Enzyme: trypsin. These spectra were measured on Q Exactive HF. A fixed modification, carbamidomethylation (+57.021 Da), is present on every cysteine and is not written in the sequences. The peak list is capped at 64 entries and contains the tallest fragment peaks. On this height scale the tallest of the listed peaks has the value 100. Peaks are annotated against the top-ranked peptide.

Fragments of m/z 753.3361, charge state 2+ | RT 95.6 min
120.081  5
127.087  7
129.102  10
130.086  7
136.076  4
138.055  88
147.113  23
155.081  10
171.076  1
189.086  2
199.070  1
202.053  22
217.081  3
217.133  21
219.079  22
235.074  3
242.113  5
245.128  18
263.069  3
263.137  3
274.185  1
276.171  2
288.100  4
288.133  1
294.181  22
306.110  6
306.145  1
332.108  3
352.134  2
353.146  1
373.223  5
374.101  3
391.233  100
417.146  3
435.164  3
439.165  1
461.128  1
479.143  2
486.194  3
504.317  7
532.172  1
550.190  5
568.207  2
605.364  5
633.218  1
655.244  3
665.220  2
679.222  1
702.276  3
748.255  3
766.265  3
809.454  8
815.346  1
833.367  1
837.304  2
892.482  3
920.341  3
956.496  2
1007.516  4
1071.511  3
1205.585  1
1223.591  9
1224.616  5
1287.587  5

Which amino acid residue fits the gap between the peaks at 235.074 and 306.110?
The observed gap, 71.036, agrees with the residue mass of alanine (A), 71.037.

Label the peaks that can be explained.
y1 +K (147.113), y2 +F (294.181), y3 +P (391.233), y4 +I (504.317), y5 +T (605.364), y7 +GF (809.454), y8 +M(ox) (956.496), y9 +D (1071.511), b2 +SM(ox) (235.074), b3 +A (306.110), y1-H2O (129.102), y1-NH3 (130.086), y2-H2O (276.171), y3-H2O (373.223), y9-CH4SO (1007.516), b2-CH4SO (171.076), b3-CH4SO (242.113), b3-H2O (288.100), b4-H2O (417.146), b5-H2O (532.172), b6-CH4SO (633.218), b8-CH4SO (837.304), int PF-CO (217.133), int M(ox)A (219.079), int PF (245.128), int DM(ox) (263.069), int GFT-H2O (288.133), int GFT (306.145), int M(ox)GF (352.134), immonium F (120.081)

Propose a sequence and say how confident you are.
SM(ox)AEDM(ox)GFTIPFK - firm

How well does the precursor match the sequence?
That is an error of -0.1 ppm, since the calculated m/z is 753.3362.

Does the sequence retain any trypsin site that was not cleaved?
Count: 0.

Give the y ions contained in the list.
y1, y2, y3, y4, y5, y7, y8 and y9.

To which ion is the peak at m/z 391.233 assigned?
m/z 391.233 is identified as y3, representing the last 3 residues (PFK), charge 1+.